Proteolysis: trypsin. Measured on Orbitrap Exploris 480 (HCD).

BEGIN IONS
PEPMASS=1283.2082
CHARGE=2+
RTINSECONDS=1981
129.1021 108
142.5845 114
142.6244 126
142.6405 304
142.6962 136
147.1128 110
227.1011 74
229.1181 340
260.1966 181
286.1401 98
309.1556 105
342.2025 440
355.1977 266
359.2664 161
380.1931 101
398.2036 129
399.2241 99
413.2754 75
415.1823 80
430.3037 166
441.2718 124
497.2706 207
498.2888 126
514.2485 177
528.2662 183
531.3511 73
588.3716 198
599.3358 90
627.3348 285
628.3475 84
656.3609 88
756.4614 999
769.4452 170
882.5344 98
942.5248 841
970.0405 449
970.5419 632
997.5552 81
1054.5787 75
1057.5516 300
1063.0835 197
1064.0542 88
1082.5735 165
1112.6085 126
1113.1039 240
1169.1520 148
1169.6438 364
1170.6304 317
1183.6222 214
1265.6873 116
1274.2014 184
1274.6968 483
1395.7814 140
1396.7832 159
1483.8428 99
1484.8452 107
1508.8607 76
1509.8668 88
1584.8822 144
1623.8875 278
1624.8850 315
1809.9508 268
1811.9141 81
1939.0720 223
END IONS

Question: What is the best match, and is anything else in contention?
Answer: VEIVGEPEKTSLLLDGEPAGTAVLK, probability 99%

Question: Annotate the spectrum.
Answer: 147.1128 -> y1 +K, 260.1966 -> y2 +L, 359.2664 -> y3 +V, 430.3037 -> y4 +A, 531.3511 -> y5 +T, 588.3716 -> y6 +G, 756.4614 -> y8 +PA, 942.5248 -> y10 +GE, 1057.5516 -> y11 +D, 1170.6304 -> y12 +L, 1483.8428 -> y15 +SLL, 1584.8822 -> y16 +T, 1939.0720 -> y19 +PEK, 970.0405 -> y19(2+), 1063.0835 -> y21(2+) +GE, 1112.6085 -> y22(2+) +V, 1169.1520 -> y23(2+) +I, 229.1181 -> b2 +VE, 342.2025 -> b3 +I, 441.2718 -> b4 +V, 498.2888 -> b5 +G, 627.3348 -> b6 +E, 1082.5735 -> b10, 1395.7814 -> b13 +SLL, 1508.8607 -> b14 +L, 1623.8875 -> b15 +D, 1809.9508 -> b17 +GE, 129.1021 -> y1-18, 413.2754 -> y4-17, 599.3358 -> a6, 1054.5787 -> a10, 1274.2014 -> prec-18(2+), 1274.6968 -> prec-17(2+), 227.1011 -> EP internal, 286.1401 -> VGE internal, 355.1977 -> PEK internal, 398.2036 -> PAGTA internal, 399.2241 -> EIVG internal, 415.1823 -> LDGE internal, 497.2706 -> PAGTAV internal, 656.3609 -> PEKTSL internal, 970.5419 -> y19(2+)+i, 1113.1039 -> y22(2+)+i, 1169.6438 -> y23(2+)+i, 1396.7832 -> b13+i, 1484.8452 -> y15+i, 1509.8668 -> b14+i, 1624.8850 -> b15+i

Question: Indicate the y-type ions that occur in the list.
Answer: y1, y2, y3, y4, y5, y6, y8, y10, y11, y12, y15, y16, y19, y21, y22 and y23.

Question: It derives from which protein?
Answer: Beta-hexosaminidase Amuc_2136 (Amuc_2136, B2UPR7), residues 685 to 709.

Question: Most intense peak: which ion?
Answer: Peak at m/z 756.4614, assigned y8: the last 8 residues (PAGTAVLK), charge 1+.

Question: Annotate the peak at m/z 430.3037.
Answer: m/z: 430.3037 | Ion: y4 | Description: the last 4 residues (AVLK), charge 1+